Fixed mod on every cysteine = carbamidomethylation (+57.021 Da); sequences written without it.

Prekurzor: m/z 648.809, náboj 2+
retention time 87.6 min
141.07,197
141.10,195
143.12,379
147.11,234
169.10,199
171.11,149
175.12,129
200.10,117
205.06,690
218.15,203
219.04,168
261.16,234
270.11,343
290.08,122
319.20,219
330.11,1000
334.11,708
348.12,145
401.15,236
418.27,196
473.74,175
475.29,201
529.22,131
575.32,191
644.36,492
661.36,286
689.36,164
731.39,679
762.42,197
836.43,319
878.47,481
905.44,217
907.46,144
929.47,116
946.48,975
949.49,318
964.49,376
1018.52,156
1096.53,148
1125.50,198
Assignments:
mz,ion
147.11,y1
218.15,y2
330.11,b3-H2O
348.12,b3
401.15,b4-H2O
418.27,y4
644.36,y6
731.39,y7
878.47,y8
949.49,y9
1096.53,y10
Top candidate: EAM[Oxidation]AFSPESLAK (very strong)
Mods: oxidation on M3
Chemical formula: C56H89N13O20S
Theoretical neutral mass: 1295.6068 Da
Cleavages seen: 8 of 11
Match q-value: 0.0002
Protein: Restriction endonuclease type I HsdR N-terminal domain-containing protein (Bd2673, Q6MJU5)
Protein's organism: Bdellovibrio bacteriovorus
Measured neutral mass: 1295.603 Da

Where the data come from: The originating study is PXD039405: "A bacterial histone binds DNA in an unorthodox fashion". The sample: organism: Bdellovibrio bacteriovorus; material: cells; extract: whole cell extract; method: Q Exactive, HCD, 120 min gradient. The digestion used trypsin. Fragmentation was carried out by HCD.